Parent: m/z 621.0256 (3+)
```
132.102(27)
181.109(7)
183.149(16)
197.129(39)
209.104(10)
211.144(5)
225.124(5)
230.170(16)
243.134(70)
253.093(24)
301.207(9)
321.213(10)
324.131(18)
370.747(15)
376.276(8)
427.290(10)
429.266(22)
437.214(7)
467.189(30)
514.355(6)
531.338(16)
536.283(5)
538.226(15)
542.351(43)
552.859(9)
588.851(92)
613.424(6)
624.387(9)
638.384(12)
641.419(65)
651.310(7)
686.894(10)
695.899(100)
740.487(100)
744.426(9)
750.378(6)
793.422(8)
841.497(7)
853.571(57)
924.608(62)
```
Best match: [TMT6plex]-AQLVVIAHDVDPIEL (0.99)
Theoretical neutral mass: 1860.0560 Da | Backbone bonds with an ion: 13 of 14 | Protein match: Large ribosomal subunit protein eL8 (RPL7A, P62424) | Position in protein: 152-166 | Specificity: one end was not made by the enzyme | Residues the ladder does not order: I13-E14
Interpreted peaks: 740.49 (b5), 695.90 (b11++), 588.85 (b9++), 243.13 (y2-H2O), 641.42 (b4), 924.61 (b7), 853.57 (b6), 542.35 (b3), 467.19 (HDVD internal), 132.10 (y1), 253.09 (HD internal), 429.27 (b2), 324.13 (AHD internal), 183.15 (PI-CO internal), 230.17 (intact tag), 531.34 (b8++), 638.38 (b10++), 686.89 (b11-H2O++), 209.10 (AH internal), 624.39 (b4-NH3), 744.43 (b12++), 301.21 (b1), 437.21 (IAHD internal), 181.11 (AH-CO internal), 613.42 (a4), 514.36 (a3), 211.14 (PI internal)

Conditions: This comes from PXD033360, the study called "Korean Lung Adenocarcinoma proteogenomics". This one is from Homo sapiens. Sample details: material: lung tissue; clinical group: never-smoker lung adenocarcinoma without EGFR or ALK alteration; extract: tryptic peptides, high-pH reversed-phase fraction, global proteome; fraction: 13. Protein digestion was performed with trypsin. Run on Q Exactive, fragmented with HCD.